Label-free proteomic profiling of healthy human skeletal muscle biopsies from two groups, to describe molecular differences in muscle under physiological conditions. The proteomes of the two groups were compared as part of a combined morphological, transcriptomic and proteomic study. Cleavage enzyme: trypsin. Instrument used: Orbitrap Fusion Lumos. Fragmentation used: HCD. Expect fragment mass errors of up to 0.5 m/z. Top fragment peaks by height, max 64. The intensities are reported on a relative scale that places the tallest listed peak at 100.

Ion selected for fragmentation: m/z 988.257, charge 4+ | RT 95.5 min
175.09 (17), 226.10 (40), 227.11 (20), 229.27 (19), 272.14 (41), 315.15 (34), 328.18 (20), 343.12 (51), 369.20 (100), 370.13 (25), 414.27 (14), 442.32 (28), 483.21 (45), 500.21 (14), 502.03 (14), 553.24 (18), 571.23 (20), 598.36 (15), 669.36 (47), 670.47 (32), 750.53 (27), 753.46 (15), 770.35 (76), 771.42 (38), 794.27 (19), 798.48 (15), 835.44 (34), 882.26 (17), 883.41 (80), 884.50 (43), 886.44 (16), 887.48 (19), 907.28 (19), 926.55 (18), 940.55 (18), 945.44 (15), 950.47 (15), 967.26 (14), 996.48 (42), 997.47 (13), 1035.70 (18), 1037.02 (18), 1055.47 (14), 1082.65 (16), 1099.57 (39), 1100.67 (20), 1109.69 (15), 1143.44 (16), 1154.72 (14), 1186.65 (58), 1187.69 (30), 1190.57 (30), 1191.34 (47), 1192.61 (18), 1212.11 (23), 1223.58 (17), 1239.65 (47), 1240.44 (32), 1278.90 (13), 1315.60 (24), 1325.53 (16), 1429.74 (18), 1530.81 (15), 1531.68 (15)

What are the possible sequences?
ATAVVEVNVLDKPGPPAAFDITDVTNESCLLTWNPPR
Estimated confidence: 99%

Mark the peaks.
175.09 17 y1
226.10 40 b3-H2O
227.11 20 none
229.27 19 none
272.14 41 y2
315.15 34 a4
328.18 20 none
343.12 51 b4
369.20 100 y3
370.13 25 y3 13C
414.27 14 a5
442.32 28 b5 or y7++
483.21 45 y4
500.21 14 none
502.03 14 none
553.24 18 b6-H2O
571.23 20 b6
598.36 15 none
669.36 47 y5
670.47 32 none
750.53 27 none
753.46 15 none
770.35 76 y6
771.42 38 y6 13C
794.27 19 none
798.48 15 none
835.44 34 none
882.26 17 none
883.41 80 y7 or b9
884.50 43 none
886.44 16 none
887.48 19 none
907.28 19 none
926.55 18 none
940.55 18 none
945.44 15 none
950.47 15 none
967.26 14 none
996.48 42 y8 or b10
997.47 13 none
1035.70 18 none
1037.02 18 none
1055.47 14 none
1082.65 16 none
1099.57 39 y9
1100.67 20 y9 13C
1109.69 15 none
1143.44 16 none
1154.72 14 none
1186.65 58 y10
1187.69 30 y10 13C
1190.57 30 none
1191.34 47 none
1192.61 18 none
1212.11 23 none
1223.58 17 none
1239.65 47 b12
1240.44 32 none
1278.90 13 y23++
1315.60 24 y11
1325.53 16 none
1429.74 18 y12
1530.81 15 y13
1531.68 15 y13 13C

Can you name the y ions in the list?
y1, y2, y3, y4, y5, y6, y9, y10, y11, y12, y13 and y23.

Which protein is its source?
Titin (TTN, Q8WZ42), residues 14699 to 14735.

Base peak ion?
m/z 369.20 is identified as y3, representing the last 3 residues (PPR), charge 1+.